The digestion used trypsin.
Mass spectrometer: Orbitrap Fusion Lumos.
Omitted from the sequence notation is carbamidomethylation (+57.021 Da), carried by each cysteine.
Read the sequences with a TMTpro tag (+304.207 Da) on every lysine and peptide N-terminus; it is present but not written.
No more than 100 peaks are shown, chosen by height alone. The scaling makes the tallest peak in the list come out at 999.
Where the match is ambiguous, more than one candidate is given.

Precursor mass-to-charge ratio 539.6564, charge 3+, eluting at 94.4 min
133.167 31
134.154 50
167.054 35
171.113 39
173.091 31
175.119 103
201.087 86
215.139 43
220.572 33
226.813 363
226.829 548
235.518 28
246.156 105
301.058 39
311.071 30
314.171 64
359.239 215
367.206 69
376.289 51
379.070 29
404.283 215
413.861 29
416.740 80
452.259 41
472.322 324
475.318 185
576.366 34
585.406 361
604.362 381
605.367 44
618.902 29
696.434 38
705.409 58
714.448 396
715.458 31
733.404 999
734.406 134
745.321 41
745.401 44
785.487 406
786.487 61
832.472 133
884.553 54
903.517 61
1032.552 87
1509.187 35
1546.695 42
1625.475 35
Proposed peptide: VAEEVAELLLAR
How sure: 99%
Runners-up: none
Modifications: only the fixed ones
Molecular formula: C66[13C]7H126N16[15N]2O22
Error: +0.3 ppm
Matched intensity: 74%
Backbone bonds with an ion: 11 of 11
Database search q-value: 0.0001
Observed mass: 1615.947 Da
Annotated peaks: 134.154 is tag reporter; 171.113 is int VA; 173.091 is int AE-CO; 175.119 is y1; 201.087 is int AE; 246.156 is y2; 314.171 is int AEL; 359.239 is y3; 376.289 is a1; 404.283 is b1; 472.322 is y4; 475.318 is b2; 576.366 is a3; 585.406 is y5; 604.362 is b3; 605.367 is b3 isotope; 696.434 is y6-H2O; 705.409 is a4; 714.448 is y6; 733.404 is b4; 734.406 is b4 isotope; 785.487 is y7; 786.487 is y7 isotope; 832.472 is b5; 884.553 is y8; 903.517 is b6; 1032.552 is b7